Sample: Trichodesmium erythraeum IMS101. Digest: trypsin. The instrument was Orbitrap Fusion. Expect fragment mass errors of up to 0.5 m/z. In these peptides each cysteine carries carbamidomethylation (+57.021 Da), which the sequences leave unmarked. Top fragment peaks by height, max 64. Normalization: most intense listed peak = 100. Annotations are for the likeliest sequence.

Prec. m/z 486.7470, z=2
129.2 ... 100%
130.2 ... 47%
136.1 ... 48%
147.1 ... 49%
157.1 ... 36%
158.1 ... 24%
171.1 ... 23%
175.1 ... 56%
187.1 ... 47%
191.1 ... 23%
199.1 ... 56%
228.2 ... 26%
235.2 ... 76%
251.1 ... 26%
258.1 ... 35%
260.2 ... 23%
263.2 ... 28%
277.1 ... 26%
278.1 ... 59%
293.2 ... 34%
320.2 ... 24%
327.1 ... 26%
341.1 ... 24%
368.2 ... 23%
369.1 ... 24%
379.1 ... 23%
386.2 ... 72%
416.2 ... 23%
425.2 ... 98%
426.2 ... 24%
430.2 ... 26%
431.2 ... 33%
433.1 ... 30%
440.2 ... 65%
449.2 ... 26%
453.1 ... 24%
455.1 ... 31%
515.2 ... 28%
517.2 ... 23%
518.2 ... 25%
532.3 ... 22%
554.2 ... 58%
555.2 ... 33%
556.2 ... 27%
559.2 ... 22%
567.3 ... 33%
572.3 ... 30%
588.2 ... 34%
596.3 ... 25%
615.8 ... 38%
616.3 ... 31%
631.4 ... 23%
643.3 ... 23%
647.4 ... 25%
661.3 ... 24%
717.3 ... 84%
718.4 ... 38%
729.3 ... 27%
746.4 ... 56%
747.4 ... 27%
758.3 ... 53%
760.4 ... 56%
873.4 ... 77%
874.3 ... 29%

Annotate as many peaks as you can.
| m/z | ion |
|---|---|
| 147.1 | y1 |
| 278.1 | y2 |
| 425.2 | y3 |
| 554.2 | y4 |
| 717.3 | y5 |
| 873.4 | y7 |
| 157.1 | b2 |
| 260.2 | y2-H2O |
| 228.2 | a3 |
| 129.2 | a2 or y1-H2O |
| 136.1 | immonium Y |
| 426.2 | y3 isotope |
| 718.4 | y5 isotope |
| 874.3 | y7 isotope |

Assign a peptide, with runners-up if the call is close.
VGVYEFMK [0.99]

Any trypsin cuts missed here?
None.

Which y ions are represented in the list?
y1, y2, y3, y4, y5 and y7.

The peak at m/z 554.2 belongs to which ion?
m/z 554.2 is due to y4, that is, the last 4 residues (EFMK), charge 1+.

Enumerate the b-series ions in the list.
b2.